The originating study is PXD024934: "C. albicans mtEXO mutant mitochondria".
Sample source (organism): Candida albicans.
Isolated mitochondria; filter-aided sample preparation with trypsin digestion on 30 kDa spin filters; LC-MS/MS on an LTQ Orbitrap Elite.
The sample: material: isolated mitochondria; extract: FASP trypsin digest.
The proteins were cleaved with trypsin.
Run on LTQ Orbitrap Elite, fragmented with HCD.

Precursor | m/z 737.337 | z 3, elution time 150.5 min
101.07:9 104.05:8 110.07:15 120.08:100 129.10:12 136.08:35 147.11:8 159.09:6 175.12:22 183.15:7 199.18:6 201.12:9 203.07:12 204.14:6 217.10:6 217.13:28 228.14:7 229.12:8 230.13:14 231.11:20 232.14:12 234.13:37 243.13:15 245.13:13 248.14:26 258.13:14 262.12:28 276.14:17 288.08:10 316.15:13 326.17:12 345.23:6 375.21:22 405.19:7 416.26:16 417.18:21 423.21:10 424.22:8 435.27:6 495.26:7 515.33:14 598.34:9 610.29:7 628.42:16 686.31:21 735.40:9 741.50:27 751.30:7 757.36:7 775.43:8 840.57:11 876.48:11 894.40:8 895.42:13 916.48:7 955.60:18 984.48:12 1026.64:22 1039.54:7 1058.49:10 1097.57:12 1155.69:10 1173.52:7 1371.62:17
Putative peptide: QFFPFGDPTDYC(cam)HYLFR
Confidence in the match: almost certain
Other possibilities: -
Matched intensity: 40%
Species: Candida albicans
Residues the ladder does not order: Q1-F2, P4-D7, P8-T9, L15-F16
Interpreted peaks: 101.07 a1, 110.07 immonium H, 120.08 immonium F, 136.08 immonium Y, 175.12 y1, 248.14 a2, 258.13 b2-H2O, 276.14 b2, 405.19 b3-H2O, 417.18 internal PFGD, 423.21 b3, 435.27 y3, 598.34 y4, 686.31 y10 2+, 735.40 y5, 894.40 y14 2+, 895.42 y6, 1058.49 y7, 1173.52 y8, 1371.62 y10
Probable second peptide in the scan: SDLEADVLLVAIGR [z=2] - 203.07 b2, 232.14 y2, 316.15 b3, 345.23 y3, 416.26 y4, 515.33 y5, 628.42 y6, 741.50 y7, 840.57 y8, 955.60 y9, 1026.64 y10